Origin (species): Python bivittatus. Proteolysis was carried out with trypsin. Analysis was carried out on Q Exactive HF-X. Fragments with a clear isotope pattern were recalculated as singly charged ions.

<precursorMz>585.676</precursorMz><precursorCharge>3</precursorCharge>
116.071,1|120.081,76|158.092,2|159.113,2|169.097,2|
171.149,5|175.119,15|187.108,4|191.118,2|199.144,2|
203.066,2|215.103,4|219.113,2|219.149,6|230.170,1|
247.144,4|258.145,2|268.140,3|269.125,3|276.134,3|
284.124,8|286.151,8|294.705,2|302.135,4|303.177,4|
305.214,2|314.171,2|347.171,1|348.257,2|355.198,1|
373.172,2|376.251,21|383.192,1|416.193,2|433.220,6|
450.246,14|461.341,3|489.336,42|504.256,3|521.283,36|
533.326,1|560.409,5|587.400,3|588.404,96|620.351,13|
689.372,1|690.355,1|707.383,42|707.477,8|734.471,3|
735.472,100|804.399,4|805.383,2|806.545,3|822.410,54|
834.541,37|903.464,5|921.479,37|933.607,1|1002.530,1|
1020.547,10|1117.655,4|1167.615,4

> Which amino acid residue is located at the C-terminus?
The residue is arginine (R).

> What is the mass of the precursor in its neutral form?
Mass (neutral) 1754.006 Da, computed as (m/z − 1.00728) × 3.

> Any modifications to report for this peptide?
Yep: a TMTpro tag on the N-terminus.

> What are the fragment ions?
735.47 = b4 | 588.40 = b3 | 120.08 = immonium F | 822.41 = y7 | 489.34 = b2 | 707.38 = y6 | 921.48 = y8 | 834.54 = b5 | 521.28 = y4 | 376.25 = b1 | 175.12 = y1 | 450.25 = y3 | 620.35 = y5 | 1020.55 = y9 | 284.12 = internal VDS-18 | 707.48 = a4 | 286.15 = y2-17 | 219.15 = internal VF-28 | 433.22 = y3-17 | 903.46 = y8-18 | 171.15 = internal VV-28 | 560.41 = a3 | 303.18 = y2 | 302.14 = internal VDS | 215.10 = internal VD | 247.14 = internal VF | 804.40 = y7-18 | 187.11 = internal SV | 1117.66 = b8-18 | 1167.62 = y10 | 461.34 = a2 | 504.26 = y4-17 | 276.13 = internal FQ | 806.55 = a5 | 373.17 = internal DSVA | 348.26 = a1 | 159.11 = internal SV-28 | 199.14 = internal VV | 805.38 = y7-17 | 203.07 = internal DS | 158.09 = y1-17 | 314.17 = internal VVD | 258.15 = internal SVA | 169.10 = internal SV-18 | 305.21 = intact tag | 191.12 = internal AF-28 | 219.11 = internal AF | 689.37 = y6-18 | 347.17 = internal AFQ | 690.36 = y6-17 | 933.61 = b6 | 1002.53 = y9-18

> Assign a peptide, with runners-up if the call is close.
{"[TMTpro]-AIVFVVDSVAFQR": 0.99}